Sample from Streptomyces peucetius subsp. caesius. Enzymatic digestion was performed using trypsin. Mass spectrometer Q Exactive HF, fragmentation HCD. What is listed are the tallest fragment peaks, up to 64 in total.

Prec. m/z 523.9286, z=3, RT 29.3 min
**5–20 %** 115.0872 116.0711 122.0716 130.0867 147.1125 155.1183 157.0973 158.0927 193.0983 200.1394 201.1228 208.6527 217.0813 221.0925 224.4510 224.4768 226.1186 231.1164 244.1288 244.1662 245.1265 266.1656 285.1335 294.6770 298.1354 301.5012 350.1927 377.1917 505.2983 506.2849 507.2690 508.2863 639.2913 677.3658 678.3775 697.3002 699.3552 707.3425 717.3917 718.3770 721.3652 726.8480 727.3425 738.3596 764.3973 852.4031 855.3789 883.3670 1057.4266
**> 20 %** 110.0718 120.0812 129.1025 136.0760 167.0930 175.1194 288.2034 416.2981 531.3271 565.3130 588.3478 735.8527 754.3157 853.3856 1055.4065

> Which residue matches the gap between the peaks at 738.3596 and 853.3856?
It works out to 115.0260, which fits aspartate (D) (residue mass 115.0269).

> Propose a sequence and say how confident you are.
VGYRFDDEGN(+0.98)KIR, confident

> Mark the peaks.
175.1194  y1
288.2034  y2
416.2981  y3
208.6527  y3^2
531.3271  y4
266.1656  y4^2
588.3478  y5
294.6770  y5^2
717.3917  y6
707.3425  y11^2
735.8527  y12^2
157.0973  b2
738.3596  b6
853.3856  b7
158.0927  y1-NH3
200.1394  y3-NH3^2
350.1927  y6-H2O^2
726.8480  y12-H2O^2
727.3425  y12-NH3^2
129.1025  a2
193.0983  internal-GY-CO
221.0925  internal-GY
244.1288  internal-N(+0.98)K
377.1917  internal-GYR
120.0812  imm(F)
136.0760  imm(Y)